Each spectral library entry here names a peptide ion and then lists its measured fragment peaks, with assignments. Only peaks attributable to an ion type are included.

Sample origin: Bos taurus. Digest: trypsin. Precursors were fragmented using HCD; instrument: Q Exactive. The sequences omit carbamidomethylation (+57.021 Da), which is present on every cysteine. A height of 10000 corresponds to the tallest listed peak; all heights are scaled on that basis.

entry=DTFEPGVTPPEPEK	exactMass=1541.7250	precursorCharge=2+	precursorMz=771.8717
# mass	rel. int.	assignment
147.112	1281	y1
155.081	1091	internal PG
217.081	923	b2
277.118	2866	internal FE
346.139	4092	b3-H2O
364.148	1152	b3
373.207	1471	y3
493.192	1014	b4
525.779	2156	y10(2+)
678.346	1360	y6-H2O
696.354	5537	y6
762.861	1375	precursor-H2O(2+)
797.406	2021	y7
1050.547	10000	y10
Confidence in the match: 99%

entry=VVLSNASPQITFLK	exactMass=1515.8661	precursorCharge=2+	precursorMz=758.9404
# mass	rel. int.	assignment
147.113	6197	y1
171.149	8707	a2
199.144	10000	b2
312.228	2498	b3
508.311	2704	y4
846.510	8857	y7
933.543	7010	y8
1004.584	4279	y9
1118.618	3365	y10
1205.651	6985	y11
1318.734	3745	y12
Confidence in the match: 99%